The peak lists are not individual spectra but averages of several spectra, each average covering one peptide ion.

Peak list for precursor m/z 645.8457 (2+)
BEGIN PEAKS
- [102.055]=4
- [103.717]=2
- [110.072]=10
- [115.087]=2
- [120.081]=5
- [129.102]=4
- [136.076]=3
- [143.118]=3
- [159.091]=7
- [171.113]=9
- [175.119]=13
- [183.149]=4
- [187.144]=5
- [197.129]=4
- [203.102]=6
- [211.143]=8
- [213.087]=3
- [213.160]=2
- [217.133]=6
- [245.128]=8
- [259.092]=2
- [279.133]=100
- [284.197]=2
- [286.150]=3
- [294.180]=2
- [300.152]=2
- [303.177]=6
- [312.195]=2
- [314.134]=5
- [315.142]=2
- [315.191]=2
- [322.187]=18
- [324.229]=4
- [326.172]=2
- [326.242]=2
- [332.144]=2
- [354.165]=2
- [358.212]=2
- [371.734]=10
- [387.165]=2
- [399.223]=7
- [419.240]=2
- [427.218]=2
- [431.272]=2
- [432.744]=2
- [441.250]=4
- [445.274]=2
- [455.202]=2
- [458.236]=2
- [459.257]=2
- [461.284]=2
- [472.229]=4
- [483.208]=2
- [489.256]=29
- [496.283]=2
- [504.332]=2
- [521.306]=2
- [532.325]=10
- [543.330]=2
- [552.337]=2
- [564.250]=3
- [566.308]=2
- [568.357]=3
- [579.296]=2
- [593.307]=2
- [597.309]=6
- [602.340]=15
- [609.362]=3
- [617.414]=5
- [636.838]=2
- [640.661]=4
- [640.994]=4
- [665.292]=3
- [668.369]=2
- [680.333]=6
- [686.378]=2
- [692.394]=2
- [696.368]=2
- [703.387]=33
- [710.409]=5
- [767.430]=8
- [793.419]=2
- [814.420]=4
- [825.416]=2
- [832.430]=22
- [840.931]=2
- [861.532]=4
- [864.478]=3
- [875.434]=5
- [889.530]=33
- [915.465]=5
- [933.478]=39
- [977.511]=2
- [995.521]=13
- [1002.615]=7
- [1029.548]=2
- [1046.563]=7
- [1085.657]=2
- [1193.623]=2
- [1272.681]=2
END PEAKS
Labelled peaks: {"175.12": "y1", "303.18": "y2", "489.26": "y3", "602.34": "y4", "703.39": "y5", "832.43": "y6", "933.48": "y7", "1046.56": "y8", "1193.62": "y9", "245.13": "b2", "358.21": "b3", "459.26": "b4", "286.15": "y2-NH3", "472.23": "y3-NH3", "814.42": "y6-H2O", "915.47": "y7-H2O", "458.24": "y7-H2O++", "441.25": "b4-H2O", "217.13": "a2", "636.84": "parent-H2O++", "314.13": "TET-H2O internal", "332.14": "TET internal", "102.06": "immonium E", "120.08": "immonium F", "159.09": "immonium W", "315.14": "TET-H2O internal M+1"}
Suggested sequence: PFITETIWQR (99%)
Mods: none; Explained intensity: 37%; From protein: Valine--tRNA ligase (valS, P07118); Species: Escherichia coli

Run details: The sample was sourced from Escherichia coli. Fragmentation: HCD.